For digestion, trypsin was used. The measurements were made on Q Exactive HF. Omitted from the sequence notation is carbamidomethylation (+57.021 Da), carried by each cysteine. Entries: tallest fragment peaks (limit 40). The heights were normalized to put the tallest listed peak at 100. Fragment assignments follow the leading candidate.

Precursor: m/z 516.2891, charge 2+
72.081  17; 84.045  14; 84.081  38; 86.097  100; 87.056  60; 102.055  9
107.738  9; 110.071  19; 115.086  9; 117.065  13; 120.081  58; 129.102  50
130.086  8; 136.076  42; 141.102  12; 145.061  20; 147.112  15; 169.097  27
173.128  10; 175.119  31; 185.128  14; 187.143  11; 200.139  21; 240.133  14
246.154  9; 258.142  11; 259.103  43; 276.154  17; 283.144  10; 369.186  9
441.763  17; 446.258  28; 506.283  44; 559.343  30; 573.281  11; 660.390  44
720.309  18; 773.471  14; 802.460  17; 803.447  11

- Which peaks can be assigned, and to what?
  147.112 y1 | 276.154 y2 | 446.258 y4 | 559.343 y5 | 660.390 y6 | 773.471 y7 | 145.061 b2 | 259.103 b3 | 129.102 y1-H2O | 130.086 y1-NH3 | 258.142 y2-H2O | 117.065 a2 | 84.045 imm. E-H2O | 84.081 imm. K-NH3 | 86.097 imm. L/I | 87.056 imm. N | 102.055 imm. E

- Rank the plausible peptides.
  {"SGNLTLGLEK": 0.99}

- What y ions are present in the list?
  y1, y2, y4, y5, y6 and y7.

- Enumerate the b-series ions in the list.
  b2 and b3.

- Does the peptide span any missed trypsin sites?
  Count: 0.